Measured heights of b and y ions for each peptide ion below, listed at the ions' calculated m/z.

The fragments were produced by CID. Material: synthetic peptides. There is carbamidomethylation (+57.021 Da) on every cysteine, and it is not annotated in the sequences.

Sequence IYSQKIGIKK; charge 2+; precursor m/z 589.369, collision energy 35
```
275.208,13 <y2>
277.155,22 <b2>
343.750,4 <y6^2>
364.187,5 <b3>
388.292,2 <y3>
407.779,2 <y7^2>
445.313,24 <y4>
451.295,83 <y8^2>
452.269,2 <b8^2>
492.245,5 <b4>
516.316,11 <b9^2>
532.827,85 <y9^2>
558.397,30 <y5>
620.340,8 <b5>
686.492,23 <y6>
733.424,22 <b6>
790.446,9 <b7>
814.551,12 <y7>
901.583,100 <y8>
903.530,39 <b8>
1031.625,32 <b9>
1064.646,7 <y9>
```

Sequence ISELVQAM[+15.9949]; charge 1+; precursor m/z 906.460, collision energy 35
```
330.166,16 <b3>
365.149,43 <y3>
443.250,10 <b4>
464.217,24 <y4>
542.318,25 <b5>
577.301,12 <y5>
670.377,62 <b6>
706.344,16 <y6>
741.414,100 <b7>
793.376,2 <y7>
```

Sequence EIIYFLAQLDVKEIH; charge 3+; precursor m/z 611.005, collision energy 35
```
243.134,7 <b2>
269.161,1 <y2>
313.187,3 <y5^2>
356.218,15 <b3>
370.701,7 <y6^2>
427.243,6 <y7^2>
491.272,16 <y8^2>
519.281,6 <b4>
526.790,52 <y9^2>
583.332,42 <y10^2>
656.867,100 <y11^2>
666.350,2 <b5>
738.398,83 <y12^2>
740.394,4 <y6>
779.434,3 <b6>
781.927,3 <b13^2>
794.940,39 <y13^2>
838.469,4 <b14^2>
850.471,3 <b7>
851.482,2 <y14^2>
978.529,4 <b8>
```

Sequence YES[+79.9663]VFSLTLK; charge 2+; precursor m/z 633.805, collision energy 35
```
260.197,5 <y2>
293.113,49 <b2>
354.718,1 <y6^2>
361.245,19 <y3>
404.252,2 <y7^2>
460.112,10 <b3>
474.329,10 <y4>
552.273,3 <y9^2>
561.361,40 <y5>
706.248,2 <b5>
708.429,100 <y6>
807.497,17 <y7>
906.365,2 <b7>
974.496,52 <y8>
1103.538,3 <y9>
1120.496,1 <b9>
```

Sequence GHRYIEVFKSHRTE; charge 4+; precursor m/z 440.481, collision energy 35
```
148.060,3 <y1>
176.098,3 <b3^2>
195.088,9 <b2>
249.108,5 <y2>
257.630,7 <b4^2>
271.638,15 <y4^2>
285.821,1 <b7^3>
302.159,1 <y7^3>
314.172,25 <b5^2>
315.154,37 <y5^2>
335.182,3 <y8^3>
351.189,6 <b3>
377.542,3 <b9^3>
379.201,33 <y6^2>
405.209,17 <y3>
406.552,9 <b10^3>
415.891,4 <y10^3>
428.227,20 <b7^2>
452.735,16 <y7^2>
470.245,2 <y11^3>
501.761,8 <b8^2>
502.270,48 <y8^2>
504.272,8 <b12^3>
514.252,10 <b4>
522.279,100 <y12^3>
537.955,7 <b13^3>
542.268,22 <y4>
565.809,7 <b9^2>
566.791,73 <y9^2>
567.966,12 <y13^3>
609.325,5 <b10^2>
623.333,5 <y10^2>
627.336,5 <b5>
629.300,30 <y5>
677.854,2 <b11^2>
704.865,4 <y11^2>
756.379,6 <b6>
757.395,7 <y6>
855.447,8 <b7>
904.464,1 <y7>
1002.516,8 <b8>
1003.532,5 <y8>
```

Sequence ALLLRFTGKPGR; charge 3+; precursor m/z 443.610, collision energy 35
```
185.128,9 <b2>
298.213,3 <b3>
329.193,20 <y3>
408.261,1 <b7^2>
411.297,1 <b4>
436.771,3 <b8^2>
459.767,3 <y8^2>
514.310,4 <y5>
516.309,25 <y9^2>
567.398,2 <b5>
572.851,100 <y10^2>
615.357,1 <y6>
629.393,5 <y11^2>
815.514,3 <b7>
872.535,1 <b8>
```

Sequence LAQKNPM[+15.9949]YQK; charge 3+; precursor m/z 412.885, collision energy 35
```
147.113,6 <y1>
185.128,28 <b2>
275.171,2 <y2>
278.166,14 <b5^2>
313.187,8 <b3>
326.692,2 <b6^2>
341.665,74 <y5^2>
398.687,5 <y6^2>
400.210,19 <b7^2>
438.235,12 <y3>
441.282,3 <b4>
462.734,45 <y7^2>
481.742,1 <b8^2>
526.763,79 <y8^2>
545.771,11 <b9^2>
555.325,21 <b5>
562.282,100 <y9^2>
585.270,6 <y4>
682.323,37 <y5>
924.461,2 <y7>
```

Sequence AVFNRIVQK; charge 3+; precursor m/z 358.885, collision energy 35
```
171.113,8 <b2>
379.238,2 <y6^2>
452.772,100 <y7^2>
502.306,3 <y8^2>
```

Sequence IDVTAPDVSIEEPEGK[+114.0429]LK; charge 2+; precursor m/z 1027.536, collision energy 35
```
429.234,1 <b4>
500.271,10 <b5>
502.335,1 <y3>
559.356,6 <y4>
671.864,1 <y11^2>
712.351,2 <b7>
777.904,42 <y13^2>
785.452,43 <y6>
811.420,6 <b8>
813.423,21 <y14^2>
863.947,11 <y15^2>
897.941,2 <b16^2>
898.452,2 <b9>
913.481,16 <y16^2>
914.494,20 <y7>
954.483,2 <b17^2>
970.994,5 <y17^2>
1011.536,2 <b10>
1043.537,23 <y8>
1140.578,3 <b11>
1156.621,14 <y9>
1243.653,47 <y10>
1269.621,5 <b12>
1342.721,10 <y11>
1457.748,4 <y12>
1495.716,1 <b14>
1554.801,100 <y13>
1625.838,7 <y14>
1726.886,1 <y15>
1794.876,2 <b16>
1907.960,1 <b17>
```

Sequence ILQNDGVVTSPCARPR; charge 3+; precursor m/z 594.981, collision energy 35
```
227.175,5 <b2>
355.234,2 <b3>
422.216,2 <y7^2>
469.277,1 <b4>
472.740,5 <y8^2>
522.274,11 <y9^2>
571.809,2 <y10^2>
584.304,2 <b5>
600.319,2 <y11^2>
657.833,4 <y12^2>
714.854,26 <y13^2>
778.884,100 <y14^2>
835.426,11 <y15^2>
```